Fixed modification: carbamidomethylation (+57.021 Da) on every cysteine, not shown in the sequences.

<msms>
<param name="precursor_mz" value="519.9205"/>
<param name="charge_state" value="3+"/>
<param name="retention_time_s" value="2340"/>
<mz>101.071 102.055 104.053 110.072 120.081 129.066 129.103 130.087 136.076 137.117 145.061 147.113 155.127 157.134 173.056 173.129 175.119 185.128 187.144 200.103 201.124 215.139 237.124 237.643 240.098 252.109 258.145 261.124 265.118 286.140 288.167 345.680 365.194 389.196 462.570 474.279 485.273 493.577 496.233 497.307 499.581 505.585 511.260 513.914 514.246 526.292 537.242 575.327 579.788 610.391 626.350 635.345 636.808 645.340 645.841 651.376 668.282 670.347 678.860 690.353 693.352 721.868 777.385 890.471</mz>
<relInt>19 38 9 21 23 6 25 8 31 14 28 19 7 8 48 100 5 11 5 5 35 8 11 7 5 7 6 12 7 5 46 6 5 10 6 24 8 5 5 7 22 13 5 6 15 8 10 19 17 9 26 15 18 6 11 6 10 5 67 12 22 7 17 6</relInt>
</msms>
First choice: (+43.01)-ELNHMLSDTGNRK
ID confidence: 0.99
Formula: C62H104N22O23S; Calculated monoisotopic mass: 1556.7365 Da; Mass error: +2.0 ppm; Protein match: Protein S100-A16 (S100A16, Q96FQ6); Position in protein: 45-57; Taxon: Homo sapiens; Precursor neutral mass: 1556.740 Da; Stretches of unproven order: G10-R12
Identified fragments: y1 +K = 147.113, y4 +GNR = 474.279, y4++ = 237.643, y5 +T = 575.327, y5++ = 288.167, y6 +D = 690.353, y6++ = 345.680, y7 +S = 777.385, y7++ = 389.196, y8 +L = 890.471, y9++ +M = 511.260, y10++ +H = 579.788, y11++ +N = 636.808, y12++ +L = 693.352, y12+++ = 462.570, b1 +(+43.01)-E = 173.056, b2 +L = 286.140, b4 +NH = 537.242, b5 +M = 668.282, y1-H2O = 129.103, y1-NH3 = 130.087, a1 = 145.061, a2 = 258.145, p-H2O+++ = 513.914, p-NH3+++ = 514.246, internal-LNH = 365.194, internal-LNHM = 496.233, E immonium = 102.055, M immonium = 104.053, H immonium = 110.072

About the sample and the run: The sample was prepared from Homo sapiens. Conditions of this sample: material: cells; strain: 143B.TK- and its rho0 derivative (mixed); method: SILAC labelling, Q Exactive; silac mix: rho0 cells versus parental 143B.TK- cells. Proteolysis was carried out with trypsin. Fragmentation | HCD.